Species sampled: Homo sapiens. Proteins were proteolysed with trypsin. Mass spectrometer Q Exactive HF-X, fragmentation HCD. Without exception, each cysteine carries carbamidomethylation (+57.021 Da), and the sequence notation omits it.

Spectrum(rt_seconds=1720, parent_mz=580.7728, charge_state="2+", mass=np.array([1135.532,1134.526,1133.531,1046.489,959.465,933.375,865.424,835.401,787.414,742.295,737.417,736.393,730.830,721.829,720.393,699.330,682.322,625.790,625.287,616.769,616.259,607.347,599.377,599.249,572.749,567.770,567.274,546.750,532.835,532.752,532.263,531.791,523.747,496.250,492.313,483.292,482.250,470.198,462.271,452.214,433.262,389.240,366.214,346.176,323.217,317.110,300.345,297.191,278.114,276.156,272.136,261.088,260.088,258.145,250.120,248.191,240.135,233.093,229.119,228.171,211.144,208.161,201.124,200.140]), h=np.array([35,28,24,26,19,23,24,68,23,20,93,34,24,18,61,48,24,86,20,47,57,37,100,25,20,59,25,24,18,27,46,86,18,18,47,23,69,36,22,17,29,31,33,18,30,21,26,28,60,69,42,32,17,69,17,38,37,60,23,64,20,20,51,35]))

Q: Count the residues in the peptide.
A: The peptide has 9 residues.

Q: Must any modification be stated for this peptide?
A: Yes, as follows: phosphorylation on S3 and phosphorylation on S4.

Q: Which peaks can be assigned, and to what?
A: y2 at 276.156, y3 at 389.240, y5 at 599.377, y7 at 933.375, b2 at 228.171, y2-18 at 258.145, y7-98 at 835.401, y8-98^2+ at 482.250, b2-17 at 211.144, b3-98 at 297.191, b7-98 at 787.414

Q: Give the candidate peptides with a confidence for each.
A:
1) VKS(+79.97)S(+79.97)PLIEK | almost certain

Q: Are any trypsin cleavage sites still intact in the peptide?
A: missed=1; after K2.

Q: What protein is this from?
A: CapZ-interacting protein (RCSD1, Q6JBY9), residues 80 to 88.